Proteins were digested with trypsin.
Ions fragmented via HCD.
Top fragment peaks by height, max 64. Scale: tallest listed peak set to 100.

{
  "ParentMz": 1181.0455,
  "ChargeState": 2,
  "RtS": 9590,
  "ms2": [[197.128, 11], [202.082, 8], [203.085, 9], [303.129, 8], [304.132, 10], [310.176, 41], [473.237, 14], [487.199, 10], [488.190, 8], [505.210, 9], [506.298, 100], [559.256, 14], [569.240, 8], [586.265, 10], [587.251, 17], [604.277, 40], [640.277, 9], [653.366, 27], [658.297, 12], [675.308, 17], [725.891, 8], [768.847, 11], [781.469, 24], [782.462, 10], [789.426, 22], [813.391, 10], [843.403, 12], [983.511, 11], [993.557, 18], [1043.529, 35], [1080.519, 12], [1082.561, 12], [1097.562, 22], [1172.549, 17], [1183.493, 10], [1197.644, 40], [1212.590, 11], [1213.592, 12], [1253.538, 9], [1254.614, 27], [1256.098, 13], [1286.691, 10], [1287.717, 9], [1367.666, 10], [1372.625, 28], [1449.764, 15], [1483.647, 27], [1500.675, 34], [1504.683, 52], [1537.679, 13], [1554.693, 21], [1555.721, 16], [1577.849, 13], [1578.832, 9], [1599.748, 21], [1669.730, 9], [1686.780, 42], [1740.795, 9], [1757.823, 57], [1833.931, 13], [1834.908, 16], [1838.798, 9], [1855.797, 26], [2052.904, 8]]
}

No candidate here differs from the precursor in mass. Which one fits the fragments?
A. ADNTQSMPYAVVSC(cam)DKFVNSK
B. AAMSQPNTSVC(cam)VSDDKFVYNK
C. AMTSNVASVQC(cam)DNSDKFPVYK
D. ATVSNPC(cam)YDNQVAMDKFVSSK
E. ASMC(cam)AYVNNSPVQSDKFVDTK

Candidate C. Number of matched b and y ions: 0 for A, 2 for B, 18 for C, 1 for D and 0 for E.

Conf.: firm
Matched peaks:
y4 506.298
y15 1757.823
y14 1686.780
y2 310.176
b6 604.277
y12 1500.675
y11 1372.625
y12-NH3 1483.647
y5 653.366
b17 1855.797
y6 781.469
y9 1097.562
y13 1599.748
b6-NH3 587.251
b7 675.308
b9-H2O 843.403
y10 isotope 1213.592
y8 983.511
internal-PV 197.128
y10 1212.590
b5-H2O 487.199
b6-H2O 586.265
b3 304.132
b5 505.210
b2 203.085
y15-NH3 1740.795
internal-TSN 303.129
internal-SN 202.082